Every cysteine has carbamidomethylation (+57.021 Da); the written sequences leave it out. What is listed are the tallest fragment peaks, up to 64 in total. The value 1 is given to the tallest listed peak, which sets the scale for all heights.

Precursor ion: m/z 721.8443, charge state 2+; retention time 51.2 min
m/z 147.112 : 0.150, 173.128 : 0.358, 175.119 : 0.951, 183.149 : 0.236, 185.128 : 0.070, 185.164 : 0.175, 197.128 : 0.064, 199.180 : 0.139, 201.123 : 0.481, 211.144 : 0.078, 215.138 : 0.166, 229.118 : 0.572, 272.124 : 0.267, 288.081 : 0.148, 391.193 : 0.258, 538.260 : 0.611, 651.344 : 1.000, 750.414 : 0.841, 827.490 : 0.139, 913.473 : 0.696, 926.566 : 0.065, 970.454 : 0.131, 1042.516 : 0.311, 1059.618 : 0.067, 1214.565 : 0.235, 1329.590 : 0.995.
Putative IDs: {"LDGDEYVIFSER": "99%"}
Modified residues: none
Elemental formula: C64H95N15O23
Explained intensity: 77%
Backbone bonds with an ion: 9 of 11
Neutral mass: 1441.674 Da
Explained peaks: 175.119: y1; 201.123: a2; 229.118: b2; 288.081: int DGD; 391.193: y3; 538.260: y4; 651.344: y5; 750.414: y6; 913.473: y7; 1042.516: y8; 1214.565: y10; 1329.590: y11

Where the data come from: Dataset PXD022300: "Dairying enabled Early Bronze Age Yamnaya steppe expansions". Sample details: organism: Homo sapiens; material: dental calculus (ancient). The proteins underwent trypsin digestion. Instrument used: Q Exactive HF.